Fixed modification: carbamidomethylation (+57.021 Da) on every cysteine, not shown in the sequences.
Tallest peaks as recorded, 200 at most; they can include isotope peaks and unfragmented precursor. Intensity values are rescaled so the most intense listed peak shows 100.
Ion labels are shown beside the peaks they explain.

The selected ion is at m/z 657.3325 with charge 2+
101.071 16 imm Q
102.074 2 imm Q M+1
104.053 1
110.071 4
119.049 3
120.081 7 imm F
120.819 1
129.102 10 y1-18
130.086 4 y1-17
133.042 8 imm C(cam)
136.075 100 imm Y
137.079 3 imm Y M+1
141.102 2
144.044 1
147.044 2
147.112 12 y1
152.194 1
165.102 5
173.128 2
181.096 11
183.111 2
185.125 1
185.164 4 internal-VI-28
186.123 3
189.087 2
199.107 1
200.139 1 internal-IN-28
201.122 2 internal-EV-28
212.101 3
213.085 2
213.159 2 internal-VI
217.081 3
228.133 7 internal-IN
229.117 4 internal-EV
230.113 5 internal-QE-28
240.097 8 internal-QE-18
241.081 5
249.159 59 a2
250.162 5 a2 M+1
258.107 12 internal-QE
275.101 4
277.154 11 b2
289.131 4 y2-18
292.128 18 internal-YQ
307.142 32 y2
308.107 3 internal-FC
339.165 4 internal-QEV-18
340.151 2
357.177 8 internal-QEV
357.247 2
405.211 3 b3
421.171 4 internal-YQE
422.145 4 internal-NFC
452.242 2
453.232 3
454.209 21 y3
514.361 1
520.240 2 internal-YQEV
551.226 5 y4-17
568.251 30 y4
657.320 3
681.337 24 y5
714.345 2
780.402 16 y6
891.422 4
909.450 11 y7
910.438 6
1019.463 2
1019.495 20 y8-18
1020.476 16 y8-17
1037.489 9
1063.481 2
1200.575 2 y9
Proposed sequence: IYQEVINFCK (confidence 99%)
Chemical formula: C60H92N14O17S
Calculated monoisotopic mass: 1312.6486 Da
Share of listed intensity explained: 84%
Bonds covered: 9 of 9

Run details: enzyme=trypsin. The instrument used was Q Exactive. Where isotope peaks gave a fragment's charge, it was converted to its singly charged m/z.